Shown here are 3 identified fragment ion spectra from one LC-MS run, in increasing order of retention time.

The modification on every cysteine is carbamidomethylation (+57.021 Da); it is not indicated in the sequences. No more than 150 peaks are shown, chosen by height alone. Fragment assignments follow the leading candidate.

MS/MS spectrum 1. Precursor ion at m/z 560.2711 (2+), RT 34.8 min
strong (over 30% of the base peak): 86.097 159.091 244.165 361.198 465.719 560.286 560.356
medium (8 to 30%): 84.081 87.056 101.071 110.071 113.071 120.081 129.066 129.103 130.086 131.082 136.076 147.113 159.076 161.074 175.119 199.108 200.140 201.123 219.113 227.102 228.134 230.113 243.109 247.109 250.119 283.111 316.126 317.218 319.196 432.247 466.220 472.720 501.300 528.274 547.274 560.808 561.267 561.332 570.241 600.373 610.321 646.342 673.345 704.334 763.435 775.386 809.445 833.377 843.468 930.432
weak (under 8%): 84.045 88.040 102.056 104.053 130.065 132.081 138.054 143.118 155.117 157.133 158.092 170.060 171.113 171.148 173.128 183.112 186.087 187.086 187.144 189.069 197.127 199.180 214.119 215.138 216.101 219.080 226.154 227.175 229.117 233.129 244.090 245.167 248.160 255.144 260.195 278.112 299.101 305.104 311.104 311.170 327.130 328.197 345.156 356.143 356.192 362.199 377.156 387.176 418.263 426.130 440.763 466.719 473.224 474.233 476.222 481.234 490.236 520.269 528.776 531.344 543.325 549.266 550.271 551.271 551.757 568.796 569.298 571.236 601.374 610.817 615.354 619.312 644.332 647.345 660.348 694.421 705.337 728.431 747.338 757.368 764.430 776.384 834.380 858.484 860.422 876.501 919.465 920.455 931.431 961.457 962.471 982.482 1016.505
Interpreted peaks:
y1 147.113
y2 248.160
y3 319.196
y4 418.263
y5 531.344
y6 694.421
y7 809.445
b2 311.104
b3 426.130
y1-H2O 129.103
y1-NH3 130.086
y4-NH3++ 201.123
b2-CH4SO 247.109
a2 283.111
p-CH4SO++ 528.274
p-H2O++ 551.271
p-NH3++ 551.757
K-NH3 immonium 84.081
L/I immonium 86.097
D immonium 88.040
M immonium 104.053
Y immonium 136.076
p-CH4SO++ isotope 528.776
Best match: M[Oxidation]YDYLVATK
Chance of being right: 0.99
Precursor mass error: -3.7 ppm
Backbone bonds with an ion: 7 of 8
Order not fixed by the main ion series: M1-Y2

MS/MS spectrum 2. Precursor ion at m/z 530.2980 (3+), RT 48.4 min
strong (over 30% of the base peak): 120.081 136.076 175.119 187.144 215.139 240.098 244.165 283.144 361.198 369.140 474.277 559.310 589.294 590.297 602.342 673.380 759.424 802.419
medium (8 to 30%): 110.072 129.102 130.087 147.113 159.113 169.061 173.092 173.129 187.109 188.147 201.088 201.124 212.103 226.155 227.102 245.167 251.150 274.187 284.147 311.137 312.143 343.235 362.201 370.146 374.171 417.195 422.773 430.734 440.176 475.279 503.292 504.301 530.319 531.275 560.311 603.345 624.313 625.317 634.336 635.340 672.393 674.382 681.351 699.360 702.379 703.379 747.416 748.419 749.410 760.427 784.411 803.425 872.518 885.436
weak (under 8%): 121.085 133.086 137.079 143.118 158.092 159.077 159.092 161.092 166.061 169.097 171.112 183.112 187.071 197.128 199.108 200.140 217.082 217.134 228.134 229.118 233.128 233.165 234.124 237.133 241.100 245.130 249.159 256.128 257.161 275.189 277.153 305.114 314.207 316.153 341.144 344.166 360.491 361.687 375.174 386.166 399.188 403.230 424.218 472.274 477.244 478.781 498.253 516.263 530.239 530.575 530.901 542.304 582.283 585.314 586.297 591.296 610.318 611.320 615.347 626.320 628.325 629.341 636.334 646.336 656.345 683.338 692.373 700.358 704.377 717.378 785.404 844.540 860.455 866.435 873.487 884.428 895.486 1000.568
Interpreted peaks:
y1 147.113
y2 244.165
y3 343.235
y4 472.274
y5 559.310
y6 672.393
y7 759.424
y10 1000.568
b2 215.139
b3 314.207
b7 646.336
b8 717.378
y1-H2O 129.102
y1-NH3 130.087
y2-H2O 226.155
y11-H2O++ 542.304
y13-H2O++ 629.341
b2-H2O 197.128
b7-H2O 628.325
b8-H2O 699.360
a2 187.144
internal-SEV 316.153
internal-SLSE 417.195
a2 isotope 188.147
y2 isotope 245.167
y5 isotope 560.311
b8-H2O isotope 700.358
y7 isotope 760.427
Best match: TIVSSTGALSLSEVPK
Chance of being right: 0.99
Precursor mass error: +0.1 ppm
Backbone bonds with an ion: 12 of 15
Order not fixed by the main ion series: T1-I2, S4-T6
Looks chimeric with: LHPEFPYIDAEVR, charge 3, m/z 529.27; its peaks: y1 175.119, b2 251.150, y2 274.187, y3 403.230, b4 477.244, y5 589.294, b5 624.313, y6 702.379, b7 884.428

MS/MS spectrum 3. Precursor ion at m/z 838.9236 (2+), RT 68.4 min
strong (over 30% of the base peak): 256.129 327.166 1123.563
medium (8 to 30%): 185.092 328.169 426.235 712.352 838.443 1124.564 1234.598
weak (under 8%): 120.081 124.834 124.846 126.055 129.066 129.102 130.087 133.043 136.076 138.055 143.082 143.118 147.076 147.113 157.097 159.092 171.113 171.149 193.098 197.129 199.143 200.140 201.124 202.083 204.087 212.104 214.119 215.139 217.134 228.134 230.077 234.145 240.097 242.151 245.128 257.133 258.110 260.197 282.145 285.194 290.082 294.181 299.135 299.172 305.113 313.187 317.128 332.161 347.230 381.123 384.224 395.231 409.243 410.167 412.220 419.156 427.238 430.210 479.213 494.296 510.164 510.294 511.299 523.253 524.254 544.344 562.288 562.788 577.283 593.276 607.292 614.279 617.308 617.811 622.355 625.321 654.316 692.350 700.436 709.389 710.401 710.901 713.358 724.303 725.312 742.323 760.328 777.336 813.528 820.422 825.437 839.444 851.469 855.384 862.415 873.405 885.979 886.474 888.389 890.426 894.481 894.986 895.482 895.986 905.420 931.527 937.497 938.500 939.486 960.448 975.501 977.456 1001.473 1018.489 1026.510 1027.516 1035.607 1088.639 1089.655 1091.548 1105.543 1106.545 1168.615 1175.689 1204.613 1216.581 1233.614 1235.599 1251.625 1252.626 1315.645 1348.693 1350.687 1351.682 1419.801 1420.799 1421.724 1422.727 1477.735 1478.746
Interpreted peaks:
y1 147.113
y2 234.145
y3 347.230
y4 510.294
y5 625.321
y6 712.352
y7 825.437
y8 939.486
y9 1026.510
y10 1123.563
y10++ 562.288
y11 1251.625
y12 1350.687
y13 1421.724
b2 185.092
b3 256.129
b4 327.166
b5 426.235
y1-H2O 129.102
y1-NH3 130.087
y10-H2O 1105.543
y11-H2O 1233.614
y11-NH3 1234.598
y11-H2O++ 617.308
a2 157.097
a3 228.134
a4 299.172
internal-AA 143.082
internal-AV-CO 143.118
internal-AV 171.113
internal-IS 201.124
internal-SN 202.083
internal-AAA 214.119
internal-AAV 242.151
internal-PSN 299.135
internal-AAAV 313.187
internal-VQPS 412.220
internal-ISDY 479.213
internal-PSNISD 614.279
Y immonium 136.076
b3 isotope 257.133
b4 isotope 328.169
b5 isotope 427.238
y4 isotope 511.299
y10++ isotope 562.788
y11-H2O++ isotope 617.811
y6 isotope 713.358
y9 isotope 1027.516
y10-H2O isotope 1106.545
y10 isotope 1124.564
y11-NH3 isotope 1235.599
y11 isotope 1252.626
y12 isotope 1351.682
y13 isotope 1422.727
Best match: [Acetyl]-AAAAVQPSNISDYLSK
Chance of being right: 0.90
Precursor mass error: -5.4 ppm
Backbone bonds with an ion: 14 of 15
Order not fixed by the main ion series: A1-A2

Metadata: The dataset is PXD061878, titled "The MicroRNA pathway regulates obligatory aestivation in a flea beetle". Organism of origin: Psylliodes chrysocephalus. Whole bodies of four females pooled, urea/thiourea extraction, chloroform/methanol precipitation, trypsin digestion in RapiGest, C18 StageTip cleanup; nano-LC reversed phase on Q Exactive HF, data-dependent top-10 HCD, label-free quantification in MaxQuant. Conditions of this sample: material: whole body, adult females (pool of 4). Cleaved with trypsin. Fragment ions were generated by HCD.